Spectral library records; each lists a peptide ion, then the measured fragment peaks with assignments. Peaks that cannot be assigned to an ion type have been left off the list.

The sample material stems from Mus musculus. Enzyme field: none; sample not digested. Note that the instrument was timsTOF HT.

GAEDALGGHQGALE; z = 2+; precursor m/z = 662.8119
245.078 77 <internal ED> / 261.144 66 <y2> / 373.140 174 <b4> / 416.175 63 <a5> /
426.162 66 <b5-18> / 444.173 418 <b5> / 499.254 83 <y5-18> / 529.263 87 <a6> /
532.744 53 <b12^2> / 557.257 200 <b6> / 711.350 139 <y7> / 768.365 999 <y8> /
808.365 76 <b9> / 864.438 53 <y9-17> / 881.450 445 <y9> / 952.484 217 <y10> /
1064.472 138 <b12> / 1067.511 115 <y11>
Reliability: very high

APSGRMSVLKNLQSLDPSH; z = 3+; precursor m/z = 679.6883
243.108 73 <y2> / 322.149 93 <y3-18> / 340.161 999 <y3> / 450.241 92 <b9^2> /
455.190 196 <y4> / 514.289 151 <b10^2> / 568.277 176 <y5> / 569.793 118 <y10^2> /
571.312 434 <b11^2> / 627.853 401 <b12^2> / 655.306 530 <y6> / 674.020 422 <p-17^3> /
691.873 93 <b13^2> / 766.338 297 <y7-17> / 783.360 401 <y7> / 786.389 292 <b8> /
840.943 83 <b16-17^2> / 849.453 791 <b16^2> / 871.485 257 <a9> / 896.448 235 <y8> /
899.475 110 <b9> / 932.493 89 <b18-18^2> / 941.490 217 <b18^2> / 941.999 318 <b18^2 13C> /
1010.490 82 <y9>
Reliability: very high